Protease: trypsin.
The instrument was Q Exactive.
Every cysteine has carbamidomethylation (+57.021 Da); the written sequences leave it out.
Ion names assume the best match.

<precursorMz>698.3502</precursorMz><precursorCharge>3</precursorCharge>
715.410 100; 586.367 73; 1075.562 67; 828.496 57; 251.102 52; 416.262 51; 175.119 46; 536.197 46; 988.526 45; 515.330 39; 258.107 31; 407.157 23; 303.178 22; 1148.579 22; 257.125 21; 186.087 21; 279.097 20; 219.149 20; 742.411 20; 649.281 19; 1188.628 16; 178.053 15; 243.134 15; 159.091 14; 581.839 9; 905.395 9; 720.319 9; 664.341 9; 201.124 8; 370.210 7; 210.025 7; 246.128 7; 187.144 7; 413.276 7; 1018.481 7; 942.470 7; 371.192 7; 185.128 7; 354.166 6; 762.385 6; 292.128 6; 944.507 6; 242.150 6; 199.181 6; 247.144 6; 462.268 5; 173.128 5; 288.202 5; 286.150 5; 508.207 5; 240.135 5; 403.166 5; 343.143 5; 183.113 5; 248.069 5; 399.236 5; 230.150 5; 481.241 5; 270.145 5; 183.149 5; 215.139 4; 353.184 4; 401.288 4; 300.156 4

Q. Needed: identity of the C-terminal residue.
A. That is arginine (R).

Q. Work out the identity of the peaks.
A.
175.119 → y1
303.178 → y2
416.262 → y3
515.330 → y4
586.367 → y5
715.410 → y6
828.496 → y7
988.526 → y8
1075.562 → y9
279.097 → b2
407.157 → b3
536.197 → b4
649.281 → b5
720.319 → b6
905.395 → b8
1018.481 → b9
286.150 → y2-17
399.236 → y3-17
251.102 → a2
508.207 → a4
173.128 → internal LS-28
183.113 → internal LS-18
185.128 → internal IA
186.087 → internal GQ
201.124 → internal LS
215.139 → internal EI-28
242.150 → internal QL
243.134 → internal EI
248.069 → internal SC
257.125 → internal AGQ
258.107 → internal QE
292.128 → internal YQ
300.156 → internal EAV
353.184 → internal QEI-18
370.210 → internal IAGQ
371.192 → internal QEI
403.166 → internal CLE

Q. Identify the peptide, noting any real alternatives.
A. DYQEIAGQLSCLEAVLQR [99%]

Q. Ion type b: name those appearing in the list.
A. b2, b3, b4, b5, b6, b8 and b9.

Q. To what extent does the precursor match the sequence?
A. The m/z should be 698.3492 in theory, so the error is +1.4 ppm.